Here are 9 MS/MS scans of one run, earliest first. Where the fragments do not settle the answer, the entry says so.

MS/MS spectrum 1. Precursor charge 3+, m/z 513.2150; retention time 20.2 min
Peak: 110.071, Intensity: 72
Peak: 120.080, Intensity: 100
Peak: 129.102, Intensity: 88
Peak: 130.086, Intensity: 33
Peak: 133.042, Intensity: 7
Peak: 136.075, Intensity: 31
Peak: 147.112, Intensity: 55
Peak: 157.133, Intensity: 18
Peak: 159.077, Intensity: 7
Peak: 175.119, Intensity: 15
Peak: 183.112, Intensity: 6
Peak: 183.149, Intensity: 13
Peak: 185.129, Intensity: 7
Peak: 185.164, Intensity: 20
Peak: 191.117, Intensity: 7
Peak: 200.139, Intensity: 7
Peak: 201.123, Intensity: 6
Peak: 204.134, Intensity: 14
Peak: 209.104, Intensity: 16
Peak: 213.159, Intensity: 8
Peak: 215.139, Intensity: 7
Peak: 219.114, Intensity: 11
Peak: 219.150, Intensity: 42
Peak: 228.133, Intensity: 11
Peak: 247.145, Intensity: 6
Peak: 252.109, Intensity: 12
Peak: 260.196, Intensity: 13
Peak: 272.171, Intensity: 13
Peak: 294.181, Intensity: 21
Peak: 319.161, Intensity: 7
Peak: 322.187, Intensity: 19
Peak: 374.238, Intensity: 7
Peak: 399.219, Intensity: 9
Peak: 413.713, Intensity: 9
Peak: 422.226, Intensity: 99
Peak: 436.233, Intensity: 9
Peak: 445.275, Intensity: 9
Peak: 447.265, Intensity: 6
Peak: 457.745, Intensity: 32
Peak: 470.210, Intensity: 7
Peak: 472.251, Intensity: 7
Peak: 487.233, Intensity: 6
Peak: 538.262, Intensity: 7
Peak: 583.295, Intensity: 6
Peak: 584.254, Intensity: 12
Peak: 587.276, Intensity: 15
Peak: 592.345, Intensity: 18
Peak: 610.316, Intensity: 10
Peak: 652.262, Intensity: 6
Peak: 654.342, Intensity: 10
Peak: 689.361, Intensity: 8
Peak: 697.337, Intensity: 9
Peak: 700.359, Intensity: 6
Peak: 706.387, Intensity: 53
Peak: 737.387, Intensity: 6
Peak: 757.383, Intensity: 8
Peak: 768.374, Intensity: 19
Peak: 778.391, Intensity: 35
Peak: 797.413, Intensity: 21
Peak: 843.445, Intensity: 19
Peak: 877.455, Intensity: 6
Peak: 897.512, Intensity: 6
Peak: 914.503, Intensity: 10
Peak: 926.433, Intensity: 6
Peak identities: 120.080 immonium F | 129.102 y1-H2O | 130.086 y1-NH3 | 133.042 immonium C(cam) | 136.075 immonium Y | 147.112 y1 | 204.134 y2 | 319.161 y3 | 487.233 y8^2 | 610.316 y5 | 757.383 y6
Likeliest peptide: M[Oxidation]DC[Carbamidomethyl]AASEFYKDGK - good
Mass error: +0.4 ppm
Share of listed intensity explained: 30%
Neutral mass: 1536.623 Da
Order not fixed by the main ion series: M1-A5, S6-E7, Y9-K10

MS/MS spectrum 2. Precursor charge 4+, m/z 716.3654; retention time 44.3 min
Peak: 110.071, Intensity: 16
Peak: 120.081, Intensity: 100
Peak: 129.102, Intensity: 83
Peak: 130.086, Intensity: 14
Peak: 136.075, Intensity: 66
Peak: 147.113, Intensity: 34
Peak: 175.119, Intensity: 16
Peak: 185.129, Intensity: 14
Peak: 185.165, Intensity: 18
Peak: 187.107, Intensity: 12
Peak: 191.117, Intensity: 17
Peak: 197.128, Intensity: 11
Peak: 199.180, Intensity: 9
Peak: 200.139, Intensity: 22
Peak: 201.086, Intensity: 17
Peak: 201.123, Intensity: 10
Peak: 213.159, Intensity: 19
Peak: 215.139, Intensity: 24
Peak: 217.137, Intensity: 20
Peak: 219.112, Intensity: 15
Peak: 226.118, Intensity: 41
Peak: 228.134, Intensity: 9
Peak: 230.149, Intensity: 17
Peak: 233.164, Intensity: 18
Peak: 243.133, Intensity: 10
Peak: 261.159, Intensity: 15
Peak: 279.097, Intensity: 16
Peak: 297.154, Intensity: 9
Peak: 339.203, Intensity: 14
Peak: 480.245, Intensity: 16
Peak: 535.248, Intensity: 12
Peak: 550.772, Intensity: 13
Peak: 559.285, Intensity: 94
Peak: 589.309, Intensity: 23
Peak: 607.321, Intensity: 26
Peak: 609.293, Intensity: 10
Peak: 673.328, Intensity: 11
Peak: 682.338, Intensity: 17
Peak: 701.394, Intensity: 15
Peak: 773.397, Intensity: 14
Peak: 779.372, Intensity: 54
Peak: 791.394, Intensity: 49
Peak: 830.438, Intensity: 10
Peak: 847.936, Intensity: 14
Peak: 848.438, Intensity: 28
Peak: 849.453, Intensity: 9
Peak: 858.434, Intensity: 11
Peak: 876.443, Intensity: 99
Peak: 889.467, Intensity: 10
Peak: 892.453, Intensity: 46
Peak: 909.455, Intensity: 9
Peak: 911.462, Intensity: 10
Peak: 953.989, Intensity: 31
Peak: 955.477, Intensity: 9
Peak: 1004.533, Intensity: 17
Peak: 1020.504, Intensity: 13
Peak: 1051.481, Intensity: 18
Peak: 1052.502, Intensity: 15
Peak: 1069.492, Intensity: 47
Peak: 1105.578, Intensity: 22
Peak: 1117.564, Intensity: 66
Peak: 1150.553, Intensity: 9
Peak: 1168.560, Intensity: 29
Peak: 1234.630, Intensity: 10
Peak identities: 110.071 immonium H | 120.081 immonium F | 129.102 y1-H2O | 130.086 y1-NH3 | 136.075 immonium Y | 147.113 y1 | 185.165 int. VL-CO | 191.117 int. FA-CO | 201.086 int. AE | 213.159 int. VL | 215.139 a2 | 219.112 int. FA | 230.149 int. TK | 233.164 int. LF-CO | 243.133 b2 | 261.159 int. LF | 279.097 int. YD | 480.245 y4 | 535.248 b9^2 | 589.309 b5-H2O | 607.321 b5 | 609.293 y5 | 673.328 y12-H2O^2 | 682.338 y12^2 | 773.397 b7-H2O | 791.394 b7 | 847.936 y15^2 | 848.438 y15^2 isotope | 858.434 y8-H2O | 876.443 y8 | 1004.533 y9 | 1051.481 b9-H2O | 1069.492 b9 | 1105.578 y10 | 1150.553 b10-H2O | 1168.560 b10 | 1234.630 y11
Likeliest peptide: E[Methyl]VLHNPSYDVLFAEETKPGLEGFEK - good
Mass error: +7.0 ppm
Share of listed intensity explained: 62%
Neutral mass: 2861.432 Da
Order not fixed by the main ion series: E1-V2, L3-N5, P6-S7, Y8-D9, L11-A13, P18-L20, G22-E24

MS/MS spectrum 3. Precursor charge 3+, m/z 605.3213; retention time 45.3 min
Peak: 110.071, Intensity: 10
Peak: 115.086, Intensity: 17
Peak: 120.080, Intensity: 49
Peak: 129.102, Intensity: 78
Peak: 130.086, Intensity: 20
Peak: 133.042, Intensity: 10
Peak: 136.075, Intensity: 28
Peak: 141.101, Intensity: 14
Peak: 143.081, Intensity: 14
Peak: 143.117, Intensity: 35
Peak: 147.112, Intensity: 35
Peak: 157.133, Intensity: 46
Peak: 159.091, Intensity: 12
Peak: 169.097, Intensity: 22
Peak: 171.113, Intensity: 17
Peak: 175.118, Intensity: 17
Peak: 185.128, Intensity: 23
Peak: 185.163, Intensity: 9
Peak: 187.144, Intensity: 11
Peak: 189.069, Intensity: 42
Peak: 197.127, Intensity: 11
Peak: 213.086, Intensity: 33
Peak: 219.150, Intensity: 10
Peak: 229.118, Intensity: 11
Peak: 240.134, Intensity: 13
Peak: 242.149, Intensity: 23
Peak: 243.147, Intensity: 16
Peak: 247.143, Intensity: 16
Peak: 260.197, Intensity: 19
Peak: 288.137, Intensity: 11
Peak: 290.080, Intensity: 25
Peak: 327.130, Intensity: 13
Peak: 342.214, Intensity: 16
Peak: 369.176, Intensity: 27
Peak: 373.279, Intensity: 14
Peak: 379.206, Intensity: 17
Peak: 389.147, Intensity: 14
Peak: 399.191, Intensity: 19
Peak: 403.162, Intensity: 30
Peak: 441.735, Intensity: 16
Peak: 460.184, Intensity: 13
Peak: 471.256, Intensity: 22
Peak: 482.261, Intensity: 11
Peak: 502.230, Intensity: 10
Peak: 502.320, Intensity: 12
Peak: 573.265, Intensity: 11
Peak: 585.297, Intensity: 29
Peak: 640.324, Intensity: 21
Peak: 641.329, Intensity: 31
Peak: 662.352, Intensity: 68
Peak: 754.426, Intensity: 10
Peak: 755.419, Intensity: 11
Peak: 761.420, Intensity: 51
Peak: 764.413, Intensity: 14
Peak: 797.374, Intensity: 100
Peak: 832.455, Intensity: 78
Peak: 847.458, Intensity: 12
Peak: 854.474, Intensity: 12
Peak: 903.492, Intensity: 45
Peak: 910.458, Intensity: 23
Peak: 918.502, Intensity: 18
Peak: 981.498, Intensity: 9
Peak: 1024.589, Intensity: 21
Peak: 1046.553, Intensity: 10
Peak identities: 129.102 y1-H2O | 130.086 y1-NH3 | 133.042 immonium C(cam) | 147.112 y1 | 187.144 y3^2 | 242.149 int. AAV | 243.147 b3 | 260.197 y2 | 327.130 int. GGPD | 342.214 b4 | 373.279 y3 | 389.147 int. VC[Carbamidomethyl]E | 399.191 b9^2 | 403.162 int. C[Carbamidomethyl]EL | 460.184 int. AVC[Carbamidomethyl]E | 471.256 b5 | 502.230 int. VC[Carbamidomethyl]EL | 502.320 y4 | 585.297 b7 | 662.352 y5 | 761.420 y6 | 797.374 b9 | 832.455 y7 | 903.492 y8 | 910.458 b10 | 981.498 b11
Likeliest peptide: GGKVEGGPDLAAVC[Carbamidomethyl]ELLK picked at isotope +1 - firm
Share of listed intensity explained: 52%
Neutral mass: 1812.942 Da (M+1 peak)
Order not fixed by the main ion series: G1-K3, P8-D9

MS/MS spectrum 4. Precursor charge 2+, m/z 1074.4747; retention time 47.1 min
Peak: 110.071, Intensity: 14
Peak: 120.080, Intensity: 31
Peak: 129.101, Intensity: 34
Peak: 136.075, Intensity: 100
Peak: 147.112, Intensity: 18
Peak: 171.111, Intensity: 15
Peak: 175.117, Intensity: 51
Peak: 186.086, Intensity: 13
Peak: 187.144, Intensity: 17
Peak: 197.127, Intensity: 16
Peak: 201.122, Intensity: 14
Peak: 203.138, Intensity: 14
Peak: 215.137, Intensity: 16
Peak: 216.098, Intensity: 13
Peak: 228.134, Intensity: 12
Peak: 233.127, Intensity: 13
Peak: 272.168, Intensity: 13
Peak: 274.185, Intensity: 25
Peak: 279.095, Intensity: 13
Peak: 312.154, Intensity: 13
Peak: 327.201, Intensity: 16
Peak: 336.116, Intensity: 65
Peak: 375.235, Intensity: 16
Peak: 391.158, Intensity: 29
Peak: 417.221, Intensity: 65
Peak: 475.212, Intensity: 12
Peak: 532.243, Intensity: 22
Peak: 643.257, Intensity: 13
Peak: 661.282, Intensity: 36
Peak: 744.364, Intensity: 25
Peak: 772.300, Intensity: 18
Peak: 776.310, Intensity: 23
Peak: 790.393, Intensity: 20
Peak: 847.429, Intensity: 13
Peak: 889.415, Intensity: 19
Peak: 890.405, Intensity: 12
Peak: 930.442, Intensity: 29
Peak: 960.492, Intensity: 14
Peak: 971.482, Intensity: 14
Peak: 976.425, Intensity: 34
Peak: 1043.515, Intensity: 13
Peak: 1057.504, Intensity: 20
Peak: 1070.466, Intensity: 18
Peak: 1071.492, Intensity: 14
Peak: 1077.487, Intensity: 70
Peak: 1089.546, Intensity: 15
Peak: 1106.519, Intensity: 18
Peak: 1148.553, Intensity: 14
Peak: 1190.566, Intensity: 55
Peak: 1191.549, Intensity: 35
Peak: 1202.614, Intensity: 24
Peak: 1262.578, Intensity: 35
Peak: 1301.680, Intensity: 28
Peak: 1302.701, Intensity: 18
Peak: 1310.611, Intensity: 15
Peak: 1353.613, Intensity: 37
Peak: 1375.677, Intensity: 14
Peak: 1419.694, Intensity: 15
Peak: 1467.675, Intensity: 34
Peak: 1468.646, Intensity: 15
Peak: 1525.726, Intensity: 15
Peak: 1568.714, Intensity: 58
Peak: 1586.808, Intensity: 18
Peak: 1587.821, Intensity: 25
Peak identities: 136.075 immonium Y | 175.117 y1 | 187.144 int. IT-CO | 197.127 int. IT-H2O | 201.122 int. SL | 215.137 int. IT | 216.098 int. TN | 279.095 b2 | 336.116 b3 | 417.221 y3 | 532.243 y4 | 661.282 y5 | 776.310 y6 | 889.415 y7 | 976.425 y8 | 1071.492 b9 | 1077.487 y9 | 1190.566 y10 | 1353.613 y11 | 1467.675 y12 | 1568.714 y13
Likeliest peptide: YDGMITNYLTSLDEN[Deamidated]NQR - good
Mass error: -6.0 ppm
Share of listed intensity explained: 49%
Neutral mass: 2146.935 Da
Order not fixed by the main ion series: Y1-D2, M4-I5, N16-Q17

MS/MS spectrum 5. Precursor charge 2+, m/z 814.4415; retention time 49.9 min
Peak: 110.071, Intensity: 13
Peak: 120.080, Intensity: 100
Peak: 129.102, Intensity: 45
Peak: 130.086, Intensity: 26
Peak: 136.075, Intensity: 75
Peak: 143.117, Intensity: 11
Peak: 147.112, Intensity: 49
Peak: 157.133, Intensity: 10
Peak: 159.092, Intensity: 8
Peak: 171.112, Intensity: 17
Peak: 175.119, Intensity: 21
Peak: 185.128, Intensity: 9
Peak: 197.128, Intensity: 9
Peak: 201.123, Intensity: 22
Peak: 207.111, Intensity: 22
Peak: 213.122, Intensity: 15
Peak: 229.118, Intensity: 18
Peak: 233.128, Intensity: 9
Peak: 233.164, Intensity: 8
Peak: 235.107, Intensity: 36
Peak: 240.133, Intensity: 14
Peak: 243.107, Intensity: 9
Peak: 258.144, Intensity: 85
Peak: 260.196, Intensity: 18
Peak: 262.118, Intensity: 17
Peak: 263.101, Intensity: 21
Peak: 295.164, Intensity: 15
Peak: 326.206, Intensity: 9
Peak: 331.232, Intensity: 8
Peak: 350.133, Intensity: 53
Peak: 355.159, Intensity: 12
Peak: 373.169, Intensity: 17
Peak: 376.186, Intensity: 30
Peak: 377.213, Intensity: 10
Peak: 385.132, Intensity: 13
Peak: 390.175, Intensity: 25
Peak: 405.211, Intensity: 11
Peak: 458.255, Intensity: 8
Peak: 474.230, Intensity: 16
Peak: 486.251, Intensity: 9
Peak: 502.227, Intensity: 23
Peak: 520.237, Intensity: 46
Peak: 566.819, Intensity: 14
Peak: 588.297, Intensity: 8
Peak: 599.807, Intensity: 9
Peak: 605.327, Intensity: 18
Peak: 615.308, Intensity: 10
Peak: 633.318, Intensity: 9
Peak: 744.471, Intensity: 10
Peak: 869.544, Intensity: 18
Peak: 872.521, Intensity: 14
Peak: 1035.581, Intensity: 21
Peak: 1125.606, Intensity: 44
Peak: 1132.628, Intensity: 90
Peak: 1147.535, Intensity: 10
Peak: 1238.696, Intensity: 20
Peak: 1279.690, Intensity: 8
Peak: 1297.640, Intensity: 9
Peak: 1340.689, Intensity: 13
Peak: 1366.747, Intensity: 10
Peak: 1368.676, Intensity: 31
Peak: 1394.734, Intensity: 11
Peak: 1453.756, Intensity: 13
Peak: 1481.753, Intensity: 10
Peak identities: 120.080 immonium F | 129.102 y1-H2O | 130.086 y1-NH3 | 147.112 y1 | 240.133 int. IGS-H2O | 258.144 int. IGS | 260.196 y2 | 262.118 b2 | 331.232 y3 | 390.175 b3 | 1125.606 y11 | 1238.696 y12 | 1297.640 b12 | 1366.747 y13 | 1368.676 b13 | 1453.756 a14 | 1481.753 b14
Likeliest peptide: FNQIGSLTETLAAIK, carrying a sodium ion in place of a proton (+21.982 Da) at an undetermined site - tentative
Neutral mass: 1626.868 Da

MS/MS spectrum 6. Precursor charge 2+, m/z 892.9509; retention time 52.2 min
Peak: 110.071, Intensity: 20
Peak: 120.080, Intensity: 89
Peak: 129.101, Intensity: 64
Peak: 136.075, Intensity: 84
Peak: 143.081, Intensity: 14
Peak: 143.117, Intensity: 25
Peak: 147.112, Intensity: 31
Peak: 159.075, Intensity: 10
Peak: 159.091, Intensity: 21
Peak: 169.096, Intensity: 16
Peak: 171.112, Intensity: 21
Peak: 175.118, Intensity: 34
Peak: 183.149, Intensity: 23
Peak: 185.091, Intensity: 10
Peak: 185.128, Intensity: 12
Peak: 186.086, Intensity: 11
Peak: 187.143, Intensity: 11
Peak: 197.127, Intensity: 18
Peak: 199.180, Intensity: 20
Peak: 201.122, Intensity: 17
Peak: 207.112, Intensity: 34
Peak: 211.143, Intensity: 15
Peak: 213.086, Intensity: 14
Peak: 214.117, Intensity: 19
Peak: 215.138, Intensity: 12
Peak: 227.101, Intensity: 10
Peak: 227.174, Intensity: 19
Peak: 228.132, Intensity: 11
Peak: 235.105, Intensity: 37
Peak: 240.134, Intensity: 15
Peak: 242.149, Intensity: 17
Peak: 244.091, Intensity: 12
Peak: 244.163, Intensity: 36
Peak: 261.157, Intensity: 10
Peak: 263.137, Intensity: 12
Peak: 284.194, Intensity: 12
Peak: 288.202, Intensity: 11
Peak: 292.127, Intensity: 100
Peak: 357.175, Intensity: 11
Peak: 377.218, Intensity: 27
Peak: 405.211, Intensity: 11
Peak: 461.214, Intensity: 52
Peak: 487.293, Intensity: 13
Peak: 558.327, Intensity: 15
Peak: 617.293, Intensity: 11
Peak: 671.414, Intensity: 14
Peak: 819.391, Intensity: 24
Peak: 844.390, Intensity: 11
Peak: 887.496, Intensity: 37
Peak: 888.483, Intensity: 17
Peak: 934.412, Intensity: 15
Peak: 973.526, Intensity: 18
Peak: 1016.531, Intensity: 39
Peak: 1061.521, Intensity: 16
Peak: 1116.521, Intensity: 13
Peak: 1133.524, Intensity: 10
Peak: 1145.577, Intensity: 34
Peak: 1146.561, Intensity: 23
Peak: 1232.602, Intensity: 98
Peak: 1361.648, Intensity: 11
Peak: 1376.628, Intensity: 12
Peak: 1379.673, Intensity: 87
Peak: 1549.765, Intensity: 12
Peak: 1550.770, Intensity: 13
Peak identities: 120.080 immonium F | 136.075 immonium Y | 143.117 int. GL-CO | 171.112 int. GL | 175.118 y1 | 185.128 int. LA | 207.112 a2 | 235.105 b2 | 261.157 int. LF | 288.202 y2 | 292.127 b3 | 377.218 a4 | 405.211 b4 | 487.293 y4 | 558.327 y5 | 671.414 y6 | 887.496 y8 | 1016.531 y9 | 1145.577 y10 | 1232.602 y11 | 1361.648 y12-H2O | 1379.673 y12 | 1549.765 y14 | 1550.770 y14 isotope
Likeliest peptide: AYGLFSEESELAQALR picked at isotope +1 - firm
Share of listed intensity explained: 54%
Neutral mass: 1783.887 Da (M+1 peak)
Order not fixed by the main ion series: A1-Y2, S9-E10, Q13-A14

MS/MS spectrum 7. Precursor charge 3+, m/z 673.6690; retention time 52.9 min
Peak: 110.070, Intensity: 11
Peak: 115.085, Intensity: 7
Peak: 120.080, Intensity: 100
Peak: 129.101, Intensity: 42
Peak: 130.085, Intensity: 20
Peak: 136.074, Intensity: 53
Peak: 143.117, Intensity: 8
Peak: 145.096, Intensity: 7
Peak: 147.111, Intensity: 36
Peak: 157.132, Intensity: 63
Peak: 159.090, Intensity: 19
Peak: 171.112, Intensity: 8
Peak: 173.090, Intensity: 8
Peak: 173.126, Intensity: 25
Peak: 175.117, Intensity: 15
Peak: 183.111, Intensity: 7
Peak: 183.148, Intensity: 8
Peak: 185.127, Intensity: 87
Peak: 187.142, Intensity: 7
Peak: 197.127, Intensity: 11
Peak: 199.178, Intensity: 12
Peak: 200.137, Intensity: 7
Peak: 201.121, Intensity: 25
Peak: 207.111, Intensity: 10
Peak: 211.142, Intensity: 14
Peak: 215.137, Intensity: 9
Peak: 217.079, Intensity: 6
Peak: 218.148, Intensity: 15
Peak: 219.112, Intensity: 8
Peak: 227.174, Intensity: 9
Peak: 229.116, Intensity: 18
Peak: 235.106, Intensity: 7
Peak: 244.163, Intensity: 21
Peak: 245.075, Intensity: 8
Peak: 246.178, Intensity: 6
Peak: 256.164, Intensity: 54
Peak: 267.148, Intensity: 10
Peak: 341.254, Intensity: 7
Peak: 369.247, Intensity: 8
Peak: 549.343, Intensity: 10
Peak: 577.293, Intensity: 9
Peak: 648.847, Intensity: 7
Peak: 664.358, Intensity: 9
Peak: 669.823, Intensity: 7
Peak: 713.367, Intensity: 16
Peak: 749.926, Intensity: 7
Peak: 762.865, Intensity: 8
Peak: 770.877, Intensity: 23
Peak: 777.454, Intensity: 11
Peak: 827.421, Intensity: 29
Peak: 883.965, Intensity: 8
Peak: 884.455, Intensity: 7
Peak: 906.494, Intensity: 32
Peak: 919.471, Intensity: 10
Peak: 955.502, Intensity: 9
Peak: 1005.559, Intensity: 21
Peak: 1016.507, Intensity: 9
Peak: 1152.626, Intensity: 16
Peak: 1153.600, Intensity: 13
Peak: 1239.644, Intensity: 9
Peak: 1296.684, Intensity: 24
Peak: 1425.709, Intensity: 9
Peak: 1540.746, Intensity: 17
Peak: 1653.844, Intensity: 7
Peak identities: 110.070 immonium H | 120.080 immonium F | 129.101 y1-H2O | 130.085 y1-NH3 | 147.111 y1 | 159.090 immonium W | 173.126 a2 | 183.111 b2-H2O | 200.137 y2-H2O | 201.121 b2 | 218.148 y2 | 577.293 y10^2 | 669.823 y12^2 | 762.865 y13^2 | 884.455 y8-NH3 | 1016.507 y9 | 1153.600 y10
Likeliest peptide: LSFFWNAHN[Deamidated]NVLEEVAK - tentative; or LSFFWNAHNN[Deamidated]VLEEVAK - speculative
Neutral mass: 2017.985 Da

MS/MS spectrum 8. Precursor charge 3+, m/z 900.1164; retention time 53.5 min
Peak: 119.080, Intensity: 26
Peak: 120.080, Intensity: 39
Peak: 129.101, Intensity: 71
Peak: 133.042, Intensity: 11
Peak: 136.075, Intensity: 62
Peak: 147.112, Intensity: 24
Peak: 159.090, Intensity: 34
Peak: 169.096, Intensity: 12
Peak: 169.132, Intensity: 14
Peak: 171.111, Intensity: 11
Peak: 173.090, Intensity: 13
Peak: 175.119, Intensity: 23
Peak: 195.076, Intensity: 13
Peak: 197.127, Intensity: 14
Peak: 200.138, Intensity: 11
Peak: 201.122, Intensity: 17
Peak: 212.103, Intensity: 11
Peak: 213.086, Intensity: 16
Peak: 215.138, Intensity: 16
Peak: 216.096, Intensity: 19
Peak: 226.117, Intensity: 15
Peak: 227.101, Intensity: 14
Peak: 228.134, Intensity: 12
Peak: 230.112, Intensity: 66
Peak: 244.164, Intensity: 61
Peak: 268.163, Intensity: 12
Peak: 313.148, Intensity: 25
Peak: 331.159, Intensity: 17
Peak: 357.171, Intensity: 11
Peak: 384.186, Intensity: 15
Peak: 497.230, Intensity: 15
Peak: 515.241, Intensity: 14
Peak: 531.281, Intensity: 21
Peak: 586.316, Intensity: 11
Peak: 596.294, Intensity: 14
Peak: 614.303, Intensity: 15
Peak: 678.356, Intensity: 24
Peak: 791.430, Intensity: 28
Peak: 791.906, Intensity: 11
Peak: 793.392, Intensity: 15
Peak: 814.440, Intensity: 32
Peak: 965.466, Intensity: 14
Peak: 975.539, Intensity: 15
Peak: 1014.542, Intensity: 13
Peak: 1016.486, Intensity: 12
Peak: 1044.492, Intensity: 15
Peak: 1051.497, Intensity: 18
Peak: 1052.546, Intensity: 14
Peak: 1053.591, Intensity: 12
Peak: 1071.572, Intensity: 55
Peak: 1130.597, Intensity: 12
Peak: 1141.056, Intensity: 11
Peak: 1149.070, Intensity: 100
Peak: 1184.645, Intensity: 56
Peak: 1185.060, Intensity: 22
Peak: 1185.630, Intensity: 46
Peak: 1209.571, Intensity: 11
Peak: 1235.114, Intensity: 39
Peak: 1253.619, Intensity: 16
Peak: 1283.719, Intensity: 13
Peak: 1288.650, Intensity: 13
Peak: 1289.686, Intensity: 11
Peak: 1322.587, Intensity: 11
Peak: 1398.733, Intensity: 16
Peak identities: 120.080 immonium F | 136.075 immonium Y | 175.119 y1 | 212.103 b2-H2O | 213.086 b2-NH3 | 230.112 b2 | 268.163 int. APV | 313.148 b3-H2O | 331.159 b3 | 384.186 b4-H2O | 531.281 y5 | 678.356 y6 | 791.430 y7 | 975.539 y9 | 1149.070 y21^2 | 1235.114 y23^2
Likeliest peptide: TQTAPVATPQELADYDAIIFGTPTR with a sodium ion in place of a proton (+21.982 Da); the site is not settled - tentative
Neutral mass: 2697.327 Da

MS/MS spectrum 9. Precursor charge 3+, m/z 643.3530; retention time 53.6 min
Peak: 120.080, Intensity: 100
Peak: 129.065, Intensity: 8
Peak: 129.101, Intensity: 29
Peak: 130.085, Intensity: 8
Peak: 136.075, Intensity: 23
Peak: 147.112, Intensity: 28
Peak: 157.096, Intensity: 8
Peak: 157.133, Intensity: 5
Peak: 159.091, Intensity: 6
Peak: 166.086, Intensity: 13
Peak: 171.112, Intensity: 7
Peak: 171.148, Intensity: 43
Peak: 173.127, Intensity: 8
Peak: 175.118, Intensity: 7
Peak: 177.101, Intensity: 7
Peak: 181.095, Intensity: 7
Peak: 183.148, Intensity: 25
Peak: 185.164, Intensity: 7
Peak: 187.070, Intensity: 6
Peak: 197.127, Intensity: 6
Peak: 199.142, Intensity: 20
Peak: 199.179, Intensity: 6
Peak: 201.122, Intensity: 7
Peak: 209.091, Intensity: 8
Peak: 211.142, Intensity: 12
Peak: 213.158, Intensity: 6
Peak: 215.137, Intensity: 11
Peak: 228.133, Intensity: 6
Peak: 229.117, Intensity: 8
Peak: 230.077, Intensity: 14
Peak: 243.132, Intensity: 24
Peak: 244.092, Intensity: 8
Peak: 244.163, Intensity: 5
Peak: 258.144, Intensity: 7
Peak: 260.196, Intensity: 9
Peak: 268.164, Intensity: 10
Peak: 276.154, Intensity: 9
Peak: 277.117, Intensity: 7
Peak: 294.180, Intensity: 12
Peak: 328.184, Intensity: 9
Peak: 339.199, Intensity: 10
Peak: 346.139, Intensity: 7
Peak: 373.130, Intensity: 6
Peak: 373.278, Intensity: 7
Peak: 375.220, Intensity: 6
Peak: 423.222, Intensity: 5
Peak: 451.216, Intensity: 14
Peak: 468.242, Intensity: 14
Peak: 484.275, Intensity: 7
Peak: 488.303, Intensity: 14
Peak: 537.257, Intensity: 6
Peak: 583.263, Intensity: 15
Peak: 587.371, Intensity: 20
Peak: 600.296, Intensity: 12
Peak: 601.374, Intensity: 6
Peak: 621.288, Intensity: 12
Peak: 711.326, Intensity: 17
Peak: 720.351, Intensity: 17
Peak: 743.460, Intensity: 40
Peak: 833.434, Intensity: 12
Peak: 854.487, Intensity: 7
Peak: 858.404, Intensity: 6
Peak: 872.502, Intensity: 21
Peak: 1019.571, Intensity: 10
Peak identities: 120.080 immonium F | 129.101 y1-H2O | 130.085 y1-NH3 | 147.112 y1 | 171.148 a2 | 199.142 b2 | 260.196 y2 | 268.164 int. PIG | 328.184 int. VDL | 339.199 int. PIGA | 373.130 int. EDQ | 373.278 y3 | 468.242 int. PIGAE | 488.303 y4 | 587.371 y5 | 743.460 y7 | 854.487 y8-H2O | 872.502 y8 | 1019.571 y9
Likeliest peptide: VVPIGAEDQFEGVVDLIK - firm
Mass error: +3.6 ppm
Share of listed intensity explained: 48%
Neutral mass: 1927.037 Da
Order not fixed by the main ion series: P3-Q9, G12-V13

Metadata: Recorded for this sample: organism: human gut metagenome; material: feces (ex vivo cultured gut microbiota). Proteins were subjected to digestion with trypsin. Fragmentation: HCD; instrument: Orbitrap Exploris 480.